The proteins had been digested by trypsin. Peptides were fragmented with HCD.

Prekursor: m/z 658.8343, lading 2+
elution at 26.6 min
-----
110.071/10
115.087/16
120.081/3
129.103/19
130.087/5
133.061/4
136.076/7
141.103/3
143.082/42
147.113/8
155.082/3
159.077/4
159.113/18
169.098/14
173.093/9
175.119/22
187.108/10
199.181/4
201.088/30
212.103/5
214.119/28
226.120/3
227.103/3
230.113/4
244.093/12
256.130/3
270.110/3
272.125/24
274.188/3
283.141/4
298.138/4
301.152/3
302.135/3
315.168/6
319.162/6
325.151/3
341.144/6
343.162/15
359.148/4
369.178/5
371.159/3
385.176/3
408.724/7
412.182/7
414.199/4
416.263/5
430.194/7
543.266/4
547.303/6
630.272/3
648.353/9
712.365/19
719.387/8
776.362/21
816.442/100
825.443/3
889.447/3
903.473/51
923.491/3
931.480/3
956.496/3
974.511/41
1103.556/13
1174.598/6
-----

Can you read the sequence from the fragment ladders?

The 2+ precursor at m/z 658.8343 corresponds to a neutral mass of 1315.654 Da.

y ladder as read from the C-terminus, with water plus a proton (19.018) as the base:
y1 175.119: +156.101 = R
y2 274.188: +99.069 = V
y4 416.263: +142.075 = perhaps A + A
y5 547.303: +131.040 = M
y6 648.353: +101.050 = T
y7 719.387: +71.034 = A
y8 816.442: +97.055 = P
y9 903.473: +87.031 = S
y10 974.511: +71.038 = A
y11 1103.556: +129.045 = E
y12 1174.598: +71.042 = A
From the last y ion up to MH+: 142.06 = perhaps A + A

b ladder (N-terminus first), start = proton (1.007):
b2 143.082: +142.075 = perhaps A + A
b3 214.119: +71.037 = A
b4 343.162: +129.043 = E
b5 414.199: +71.037 = A

What the steps support is {142.075}AEASPATM{142.075}VR; they leave the rest open.

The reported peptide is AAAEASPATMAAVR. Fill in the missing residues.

The gap of 142.075 is AA, calculated 142.074.
The gap of 142.075 is AA, calculated 142.074.
Total: 1315.655 Da calculated, 1315.654 Da from the precursor.

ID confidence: 0.99
Fragment assignments: 175.119 y1+, 274.188 y2+, 416.263 y4+, 547.303 y5+, 648.353 y6+, 719.387 y7+, 816.442 y8+, 408.724 y8++, 903.473 y9+, 974.511 y10+, 1103.556 y11+, 1174.598 y12+, 143.082 b2+, 214.119 b3+, 343.162 b4+, 414.199 b5+, 956.496 y10-H2O+, 325.151 b4-H2O+, 115.087 a2+, 315.168 a4+, 141.103 internal-PA-CO, 155.082 internal-AT-H2O, 159.077 internal-AS, 169.098 internal-PA, 173.093 internal-AT, 201.088 internal-AE, 256.130 internal-ASP, 272.125 internal-AAE, 385.176 internal-EASP